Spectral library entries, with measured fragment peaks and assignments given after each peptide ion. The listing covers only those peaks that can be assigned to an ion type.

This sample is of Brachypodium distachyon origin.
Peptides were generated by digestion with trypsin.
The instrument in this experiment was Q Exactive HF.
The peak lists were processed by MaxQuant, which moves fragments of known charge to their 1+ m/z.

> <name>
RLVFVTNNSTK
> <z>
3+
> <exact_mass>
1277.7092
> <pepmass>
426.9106
120.081 [59%] (imm(F))
129.102 [100%] (y1-H2O)
130.087 [14%] (y1-NH3)
147.113 [23%] (y1)
341.266 [10%] (a3)
369.261 [30%] (b3)
449.236 [8%] (y4)
488.334 [30%] (a4)
516.330 [70%] (b4)
563.275 [17%] (y5)
587.399 [9%] (a5)
615.398 [11%] (b5)
664.327 [39%] (y6)
Confidence in the match: firm, 99%